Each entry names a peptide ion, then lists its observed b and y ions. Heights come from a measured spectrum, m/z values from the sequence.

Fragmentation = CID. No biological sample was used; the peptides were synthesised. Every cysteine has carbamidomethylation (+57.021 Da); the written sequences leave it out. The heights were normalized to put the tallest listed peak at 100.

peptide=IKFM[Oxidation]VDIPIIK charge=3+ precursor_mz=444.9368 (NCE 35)
```text
<p m="147.11" h="3"/> "y1+"
<p m="187.14" h="1"/> "y3++"
<p m="235.67" h="30"/> "y4++"
<p m="242.19" h="10"/> "b2+"
<p m="260.20" h="4"/> "y2+"
<p m="268.65" h="3"/> "b4++"
<p m="292.21" h="3"/> "y5++"
<p m="318.18" h="11"/> "b5++"
<p m="349.73" h="1"/> "y6++"
<p m="373.28" h="5"/> "y3+"
<p m="375.70" h="34"/> "b6++"
<p m="389.25" h="1"/> "b3+"
<p m="399.26" h="4"/> "y7++"
<p m="432.24" h="13"/> "b7++"
<p m="470.33" h="100"/> "y4+"
<p m="480.76" h="4"/> "b8++"
<p m="536.29" h="8"/> "b4+"
<p m="537.31" h="8"/> "b9++"
<p m="546.31" h="60"/> "y9++"
<p m="583.42" h="26"/> "y5+"
<p m="593.85" h="3"/> "b10++"
<p m="610.36" h="90"/> "y10++"
<p m="635.36" h="4"/> "b5+"
<p m="698.44" h="26"/> "y6+"
<p m="750.39" h="30"/> "b6+"
<p m="797.51" h="7"/> "y7+"
<p m="863.47" h="12"/> "b7+"
<p m="960.52" h="1"/> "b8+"
<p m="1073.61" h="2"/> "b9+"
<p m="1091.62" h="1"/> "y9+"
```

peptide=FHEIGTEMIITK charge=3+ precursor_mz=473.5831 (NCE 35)
```text
<p m="147.11" h="5"/> "y1+"
<p m="237.67" h="13"/> "y4++"
<p m="248.16" h="34"/> "y2+"
<p m="285.13" h="10"/> "b2+"
<p m="292.64" h="2"/> "b5++"
<p m="303.19" h="32"/> "y5++"
<p m="343.17" h="20"/> "b6++"
<p m="361.24" h="99"/> "y3+"
<p m="367.71" h="19"/> "y6++"
<p m="407.69" h="58"/> "b7++"
<p m="414.18" h="6"/> "b3+"
<p m="418.23" h="21"/> "y7++"
<p m="446.74" h="12"/> "y8++"
<p m="474.33" h="36"/> "y4+"
<p m="503.29" h="1"/> "y9++"
<p m="527.26" h="9"/> "b4+"
<p m="529.75" h="70"/> "b9++"
<p m="584.28" h="12"/> "b5+"
<p m="586.29" h="29"/> "b10++"
<p m="605.37" h="100"/> "y5+"
<p m="636.82" h="36"/> "b11++"
<p m="685.33" h="18"/> "b6+"
<p m="734.41" h="23"/> "y6+"
<p m="814.37" h="20"/> "b7+"
<p m="835.46" h="1"/> "y7+"
<p m="945.41" h="9"/> "b8+"
<p m="1058.50" h="2"/> "b9+"
```

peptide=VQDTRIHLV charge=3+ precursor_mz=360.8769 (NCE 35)
```text
<p m="118.09" h="8"/> "y1+"
<p m="228.13" h="24"/> "b2+"
<p m="231.17" h="8"/> "y2+"
<p m="241.16" h="1"/> "y4++"
<p m="300.66" h="1"/> "b5++"
<p m="319.21" h="1"/> "y5++"
<p m="343.16" h="57"/> "b3+"
<p m="368.23" h="1"/> "y3+"
<p m="369.73" h="100"/> "y6++"
<p m="425.73" h="15"/> "b7++"
<p m="427.25" h="71"/> "y7++"
<p m="444.21" h="2"/> "b4+"
<p m="481.31" h="3"/> "y4+"
<p m="491.28" h="68"/> "y8++"
<p m="600.31" h="1"/> "b5+"
<p m="637.41" h="1"/> "y5+"
<p m="713.39" h="1"/> "b6+"
<p m="738.46" h="1"/> "y6+"
<p m="850.45" h="1"/> "b7+"
```

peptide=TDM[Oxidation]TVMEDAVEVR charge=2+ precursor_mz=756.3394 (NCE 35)
```text
<p m="217.08" h="1"/> "b2+"
<p m="274.19" h="16"/> "y2+"
<p m="364.12" h="7"/> "b3+"
<p m="403.23" h="58"/> "y3+"
<p m="409.21" h="2"/> "y7++"
<p m="465.16" h="6"/> "b4+"
<p m="502.30" h="27"/> "y4+"
<p m="524.26" h="4"/> "y9++"
<p m="564.23" h="28"/> "b5+"
<p m="573.34" h="18"/> "y5+"
<p m="648.30" h="44"/> "y11++"
<p m="688.36" h="29"/> "y6+"
<p m="695.27" h="19"/> "b6+"
<p m="705.82" h="3"/> "y12++"
<p m="817.41" h="44"/> "y7+"
<p m="824.32" h="7"/> "b7+"
<p m="939.34" h="9"/> "b8+"
<p m="948.45" h="100"/> "y8+"
<p m="1010.38" h="15"/> "b9+"
<p m="1047.51" h="14"/> "y9+"
<p m="1109.45" h="32"/> "b10+"
<p m="1148.56" h="12"/> "y10+"
<p m="1238.49" h="16"/> "b11+"
<p m="1295.60" h="4"/> "y11+"
<p m="1337.56" h="17"/> "b12+"
```

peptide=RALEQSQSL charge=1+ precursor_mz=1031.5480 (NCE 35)
```text
<p m="341.23" h="7"/> "b3+"
<p m="470.27" h="100"/> "b4+"
<p m="562.28" h="3"/> "y5+"
<p m="598.33" h="20"/> "b5+"
<p m="685.36" h="17"/> "b6+"
<p m="691.33" h="2"/> "y6+"
<p m="804.41" h="2"/> "y7+"
<p m="813.42" h="26"/> "b7+"
<p m="875.45" h="5"/> "y8+"
<p m="900.45" h="48"/> "b8+"
```